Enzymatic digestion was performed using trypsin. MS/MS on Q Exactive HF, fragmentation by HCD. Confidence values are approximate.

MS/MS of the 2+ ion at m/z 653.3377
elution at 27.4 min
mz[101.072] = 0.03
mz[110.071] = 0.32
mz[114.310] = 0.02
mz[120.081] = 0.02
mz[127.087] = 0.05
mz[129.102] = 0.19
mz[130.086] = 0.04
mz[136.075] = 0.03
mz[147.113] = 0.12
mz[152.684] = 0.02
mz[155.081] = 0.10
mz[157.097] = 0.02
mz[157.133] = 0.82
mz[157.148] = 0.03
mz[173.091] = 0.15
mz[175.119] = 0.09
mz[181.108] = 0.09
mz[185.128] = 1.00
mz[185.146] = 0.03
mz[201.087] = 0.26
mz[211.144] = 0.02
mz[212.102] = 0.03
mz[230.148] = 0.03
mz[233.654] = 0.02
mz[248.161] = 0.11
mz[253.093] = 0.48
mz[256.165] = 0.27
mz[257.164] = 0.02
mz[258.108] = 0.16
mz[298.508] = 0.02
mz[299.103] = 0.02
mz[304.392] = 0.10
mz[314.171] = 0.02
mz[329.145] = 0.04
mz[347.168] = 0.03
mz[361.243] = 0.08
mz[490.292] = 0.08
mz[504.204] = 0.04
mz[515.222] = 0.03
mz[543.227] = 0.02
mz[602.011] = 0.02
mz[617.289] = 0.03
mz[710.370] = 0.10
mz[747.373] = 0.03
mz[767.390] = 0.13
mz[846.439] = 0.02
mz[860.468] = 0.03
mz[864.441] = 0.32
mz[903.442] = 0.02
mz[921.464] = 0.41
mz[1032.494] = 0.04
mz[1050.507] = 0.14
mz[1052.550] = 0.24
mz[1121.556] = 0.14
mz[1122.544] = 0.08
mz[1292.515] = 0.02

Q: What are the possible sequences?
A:
#1 ALAEGPGGYELTK - 99%

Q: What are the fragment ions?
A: {"b2": 185.128, "a2": 157.133, "y9": 921.464, "y8": 864.441, "b3": 256.165, "internal-AE": 201.087, "y1-H2O": 129.102, "internal-AEG": 258.108, "internal-AE-CO": 173.091, "y11": 1121.556, "y10": 1050.507, "y7": 767.390, "y1": 147.113, "y2": 248.161, "y6": 710.370, "internal-GP": 155.081, "y3": 361.243, "y4": 490.292, "internal-GP-CO": 127.087, "y1-NH3": 130.086, "internal-PGGYE": 504.204, "y10-H2O": 1032.494, "internal-GPG": 212.102, "y2-H2O": 230.148, "immonium Y": 136.075, "internal-PGGYEL": 617.289, "y8-H2O": 846.439, "internal-LAE": 314.171}

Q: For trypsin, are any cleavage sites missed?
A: Missed sites: 0.

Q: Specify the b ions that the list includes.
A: b2 and b3.